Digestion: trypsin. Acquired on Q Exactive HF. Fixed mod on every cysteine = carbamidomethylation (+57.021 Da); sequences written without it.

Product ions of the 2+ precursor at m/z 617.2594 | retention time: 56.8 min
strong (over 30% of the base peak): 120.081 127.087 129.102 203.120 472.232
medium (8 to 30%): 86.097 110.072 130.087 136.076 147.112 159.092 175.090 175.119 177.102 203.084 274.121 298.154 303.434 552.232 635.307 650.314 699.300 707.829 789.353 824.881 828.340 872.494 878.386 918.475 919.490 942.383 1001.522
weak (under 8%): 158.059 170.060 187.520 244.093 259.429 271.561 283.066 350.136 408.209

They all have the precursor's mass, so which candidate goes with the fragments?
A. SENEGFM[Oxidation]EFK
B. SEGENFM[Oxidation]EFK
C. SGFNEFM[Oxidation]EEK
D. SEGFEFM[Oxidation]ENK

Choose C, SGFNEFM[Oxidation]EEK.

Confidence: 99%
Identified fragments: {"120.081": "imm. F", "129.102": "y1-H2O", "130.087": "y1-NH3", "147.112": "y1", "274.121": "b3-H2O", "552.232": "y4", "699.300": "y5", "828.340": "y6", "878.386": "y7-CH4SO", "942.383": "y7"}